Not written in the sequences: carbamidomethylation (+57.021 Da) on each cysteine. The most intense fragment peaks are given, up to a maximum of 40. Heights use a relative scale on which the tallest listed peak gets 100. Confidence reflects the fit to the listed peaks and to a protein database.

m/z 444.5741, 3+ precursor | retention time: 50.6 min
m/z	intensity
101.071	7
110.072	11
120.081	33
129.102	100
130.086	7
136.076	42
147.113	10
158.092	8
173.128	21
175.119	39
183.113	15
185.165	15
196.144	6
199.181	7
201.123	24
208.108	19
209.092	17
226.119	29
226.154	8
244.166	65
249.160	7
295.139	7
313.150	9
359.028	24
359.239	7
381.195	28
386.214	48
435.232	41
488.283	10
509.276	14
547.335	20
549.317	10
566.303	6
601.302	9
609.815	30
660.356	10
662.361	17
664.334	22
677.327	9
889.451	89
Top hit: LSNKPQDFQVR
Confidence: 0.99
Runners-up: none close
Modified residues: none
Calculated mass: 1330.6993 Da
Error: +0.8 ppm
Intensity explained: 36%
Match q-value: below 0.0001
Protein match: C2 domain-containing protein (NEMVEDRAFT_v1g50268, A7SHC0)
Residues: 10-20
Protein's organism: Nematostella vectensis
Precursor neutral mass: 1330.700 Da
Interpreted peaks:
Q immonium	101.071
F immonium	120.081
y1-NH3	158.092
a2	173.128
y1	175.119
b2-H2O	183.113
b2	201.123
y8^2+	509.276
y4	549.317
y9^2+	566.303
y10-NH3^2+	601.302
y10^2+	609.815
y5	664.334
y7	889.451

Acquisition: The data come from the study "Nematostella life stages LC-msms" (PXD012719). The sample originates from Nematostella vectensis. The proteins underwent trypsin digestion. Peptides were fragmented with HCD and the spectra were recorded on Q Exactive.